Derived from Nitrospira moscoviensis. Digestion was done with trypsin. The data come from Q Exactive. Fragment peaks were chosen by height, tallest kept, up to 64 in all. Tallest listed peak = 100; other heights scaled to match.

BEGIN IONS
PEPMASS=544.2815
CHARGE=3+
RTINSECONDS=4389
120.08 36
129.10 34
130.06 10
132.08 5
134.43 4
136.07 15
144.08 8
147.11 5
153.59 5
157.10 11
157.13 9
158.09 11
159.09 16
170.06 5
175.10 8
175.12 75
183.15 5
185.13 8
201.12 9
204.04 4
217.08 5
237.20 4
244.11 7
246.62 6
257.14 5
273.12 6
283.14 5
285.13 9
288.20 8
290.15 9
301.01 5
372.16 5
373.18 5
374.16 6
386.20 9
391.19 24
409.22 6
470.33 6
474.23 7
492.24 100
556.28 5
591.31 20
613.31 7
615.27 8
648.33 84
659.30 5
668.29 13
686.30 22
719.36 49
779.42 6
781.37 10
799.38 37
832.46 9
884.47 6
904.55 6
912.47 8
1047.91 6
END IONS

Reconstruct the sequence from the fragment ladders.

The precursor appears at m/z 544.2815 with charge 3+; its neutral mass is 1629.823 Da.

y series, read from the C-terminus, beginning at water plus a proton (19.018):
y1 175.12: +156.10 = R
y2 290.15: +115.03 = D
y3 391.19: +101.04 = T
y4 492.24: +101.05 = T
y5 591.31: +99.07 = V
y6 648.33: +57.02 = G
y7 719.36: +71.03 = A
y8 832.46: +113.10 = L/I
Subtracting the last y ion from MH+: 798.37 = a gap, not read here

b ions, from the N-terminus, starting at a proton (1.007):
b2 244.11: +243.10 = possibly D + K, or D + Q, or E + N, or G + W
b(n) 615.27: +371.16 = a gap, not read here
b(n) 686.30: +71.03 = A
b(n) 799.38: +113.08 = L/I
b(n) 912.47: +113.09 = L/I

Result: {243.10}{371.16}ALLAGVTTDR, incomplete where a mass is shown. L is written for L/I.

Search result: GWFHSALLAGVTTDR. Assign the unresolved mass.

GW accounts for the 243.10 gap (calc. 243.101).
FHS accounts for the 371.16 gap (calc. 371.159).
Peptide mass: 1629.826 Da (calculated).

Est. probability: 99%
Annotation:
| m/z | ion |
|---|---|
| 120.08 | immonium F |
| 129.10 | internal GV-CO |
| 157.10 | internal GV |
| 157.13 | internal AL-CO |
| 158.09 | y1-NH3 |
| 159.09 | immonium W |
| 175.12 | y1 |
| 185.13 | internal AL |
| 201.12 | internal VT |
| 217.08 | internal TD |
| 244.11 | b2 |
| 246.62 | y4++ |
| 257.14 | internal FH-CO |
| 273.12 | y2-NH3 |
| 285.13 | internal FH |
| 290.15 | y2 |
| 372.16 | internal FHS |
| 373.18 | y3-H2O |
| 374.16 | y3-NH3 |
| 391.19 | y3 |
| 409.22 | internal HSAL |
| 474.23 | y4-H2O |
| 492.24 | y4 |
| 591.31 | y5 |
| 615.27 | b5 |
| 648.33 | y6 |
| 668.29 | b6-H2O |
| 686.30 | b6 |
| 719.36 | y7 |
| 781.37 | b7-H2O |
| 799.38 | b7 |
| 832.46 | y8 |
| 912.47 | b8 |